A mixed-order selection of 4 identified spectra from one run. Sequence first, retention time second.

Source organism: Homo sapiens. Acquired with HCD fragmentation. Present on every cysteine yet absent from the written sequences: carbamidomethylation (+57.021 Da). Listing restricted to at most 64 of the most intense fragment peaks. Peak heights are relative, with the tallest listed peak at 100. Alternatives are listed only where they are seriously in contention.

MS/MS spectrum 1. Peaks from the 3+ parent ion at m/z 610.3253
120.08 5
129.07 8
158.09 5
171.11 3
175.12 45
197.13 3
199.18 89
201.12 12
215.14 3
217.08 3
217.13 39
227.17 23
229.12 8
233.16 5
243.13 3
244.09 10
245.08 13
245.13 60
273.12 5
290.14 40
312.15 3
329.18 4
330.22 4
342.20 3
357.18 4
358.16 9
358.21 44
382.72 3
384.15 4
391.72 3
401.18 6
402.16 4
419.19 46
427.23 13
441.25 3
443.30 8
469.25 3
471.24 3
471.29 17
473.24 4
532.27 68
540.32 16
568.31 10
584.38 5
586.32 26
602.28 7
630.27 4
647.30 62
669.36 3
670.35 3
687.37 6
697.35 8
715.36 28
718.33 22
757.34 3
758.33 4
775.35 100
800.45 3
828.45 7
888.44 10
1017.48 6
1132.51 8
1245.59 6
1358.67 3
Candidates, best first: {"IIPFILDEIGADIEDR": "confident, 99%"}
Ions assigned: y_1 175.12 | y_2 290.14 | y_3 419.19 | y_4 532.27 | y_5 647.30 | y_6 718.33 | y_7 775.35 | y_8 888.44 | y_9 1017.48 | y_10 1132.51 | y_11 1245.59 | y_12 1358.67 | b_2 227.17 | b_4 471.29 | b_5 584.38 | y_1-NH3 158.09 | y_2-NH3 273.12 | y_3-H2O 401.18 | y_3-NH3 402.16 | y_5-NH3 630.27 | y_7-H2O 757.34 | y_7-NH3 758.33 | a_2 199.18 | a_4 443.30 | internal-GA 129.07 | internal-IG 171.11 | internal-LD-CO 201.12 | internal-EI-CO 215.14 | internal-DE-CO 217.08 | internal-PF-CO 217.13 | internal-LD 229.12 | internal-EI 243.13 | internal-GAD 244.09 | internal-DE 245.08 | internal-PF 245.13 | internal-ILD 342.20 | internal-IGAD 357.18 | internal-LDE 358.16 | internal-IPF 358.21 | internal-ILDE 471.24 | internal-PFILD 586.32 | internal-PFILDE 715.36 | immonium F 120.08
Recorded at 60.4 min

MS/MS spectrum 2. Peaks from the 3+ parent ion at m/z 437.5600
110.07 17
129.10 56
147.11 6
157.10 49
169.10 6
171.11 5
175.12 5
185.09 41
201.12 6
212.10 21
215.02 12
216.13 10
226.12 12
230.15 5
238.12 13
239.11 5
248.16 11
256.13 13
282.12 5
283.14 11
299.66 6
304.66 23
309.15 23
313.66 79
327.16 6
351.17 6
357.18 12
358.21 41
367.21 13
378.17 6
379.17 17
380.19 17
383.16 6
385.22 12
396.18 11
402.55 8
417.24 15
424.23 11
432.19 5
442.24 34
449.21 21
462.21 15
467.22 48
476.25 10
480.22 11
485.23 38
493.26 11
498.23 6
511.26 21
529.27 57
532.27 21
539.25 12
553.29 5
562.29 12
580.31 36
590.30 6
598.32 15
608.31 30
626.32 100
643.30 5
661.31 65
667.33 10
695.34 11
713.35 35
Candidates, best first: {"SPAGTALSPSGHTK": "confident, 98%"}
Ions assigned: y_1 147.11 | y_2 248.16 | y_3 385.22 | y_4 442.24 | y_5 529.27 | y_6 626.32 | y_6(2+) 313.66 | y_7 713.35 | y_7(2+) 357.18 | b_2 185.09 | b_3 256.13 | b_6 485.23 | b_7 598.32 | y_1-H2O 129.10 | y_2-H2O 230.15 | y_3-H2O 367.21 | y_4-H2O 424.23 | y_5-H2O 511.26 | y_6-H2O 608.31 | y_6-H2O(2+) 304.66 | y_7-H2O 695.34 | b_3-H2O 238.12 | b_5-H2O 396.18 | b_6-H2O 467.22 | b_7-H2O 580.31 | b_8-H2O 667.33 | a_2 157.10 | internal-PA 169.10 | internal-LS 201.12 | internal-PAG 226.12 | internal-HT 239.11 | internal-SGH 282.12 | internal-PAGT 327.16 | internal-PSGH 379.17 | internal-SGHT 383.16 | internal-PSGHT 480.22 | immonium H 110.07
Recorded at 26.3 min

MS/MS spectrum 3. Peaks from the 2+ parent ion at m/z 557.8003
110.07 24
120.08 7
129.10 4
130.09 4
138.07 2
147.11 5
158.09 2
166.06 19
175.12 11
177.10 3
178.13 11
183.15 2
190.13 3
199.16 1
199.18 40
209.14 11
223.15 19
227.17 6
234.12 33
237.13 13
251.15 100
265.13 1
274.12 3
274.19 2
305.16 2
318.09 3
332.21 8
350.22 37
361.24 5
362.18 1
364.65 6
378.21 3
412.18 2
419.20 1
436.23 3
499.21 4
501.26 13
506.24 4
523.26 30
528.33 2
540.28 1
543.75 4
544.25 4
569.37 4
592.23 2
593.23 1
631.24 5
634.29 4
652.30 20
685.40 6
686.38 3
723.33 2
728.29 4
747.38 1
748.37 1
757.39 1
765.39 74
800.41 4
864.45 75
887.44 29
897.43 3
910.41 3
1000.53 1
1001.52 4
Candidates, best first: {"LHVLESGGFR": "confident, 99%"}
Ions assigned: y_1 175.12 | y_4 436.23 | y_5 523.26 | y_6 652.30 | y_7 765.39 | y_8 864.45 | y_9(2+) 501.26 | b_2 251.15 | b_3 350.22 | y_1-NH3 158.09 | y_2-NH3 305.16 | y_3-NH3 362.18 | y_4-NH3 419.20 | y_6-H2O 634.29 | y_7-H2O 747.38 | b_3-H2O 332.21 | a_2 223.15 | internal-HV-CO 209.14 | internal-HV 237.13 | immonium H 110.07 | immonium F 120.08
Recorded at 37.4 min

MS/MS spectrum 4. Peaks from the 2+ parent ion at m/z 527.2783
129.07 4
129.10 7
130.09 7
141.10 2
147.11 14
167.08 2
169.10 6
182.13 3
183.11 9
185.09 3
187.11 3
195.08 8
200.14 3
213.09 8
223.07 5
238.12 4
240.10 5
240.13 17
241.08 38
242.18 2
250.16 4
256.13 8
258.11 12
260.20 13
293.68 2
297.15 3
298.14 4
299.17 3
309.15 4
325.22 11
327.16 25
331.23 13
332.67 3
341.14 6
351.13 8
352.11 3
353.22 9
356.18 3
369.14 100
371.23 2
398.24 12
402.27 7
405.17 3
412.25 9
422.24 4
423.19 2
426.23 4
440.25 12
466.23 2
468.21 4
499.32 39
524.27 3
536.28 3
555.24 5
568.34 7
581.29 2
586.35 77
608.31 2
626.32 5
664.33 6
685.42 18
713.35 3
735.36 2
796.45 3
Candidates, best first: {"(pyro)-QEQVSPAAIK": "confident, 99%"}
Ions assigned: y_1 147.11 | y_2 260.20 | y_3 331.23 | y_4 402.27 | y_5 499.32 | y_5(2+) 250.16 | y_6 586.35 | y_6(2+) 293.68 | y_7 685.42 | b_2 241.08 | b_3 369.14 | b_4 468.21 | b_5 555.24 | y_1-H2O 129.10 | y_1-NH3 130.09 | y_2-H2O 242.18 | y_6-H2O 568.34 | y_8-NH3 796.45 | y_8-H2O(2+) 398.24 | b_2-H2O 223.07 | b_3-H2O 351.13 | b_3-NH3 352.11 | a_2 213.09 | a_3 341.14 | internal-PA-CO 141.10 | internal-SP-H2O 167.08 | internal-PA 169.10 | internal-SP 185.09 | internal-VS 187.11 | internal-SPA-H2O 238.12 | internal-EQ-H2O 240.10 | internal-PAA 240.13 | internal-SPA 256.13 | internal-EQ 258.11 | internal-SPAA 327.16 | internal-PAAI 353.22
Recorded at 34.4 min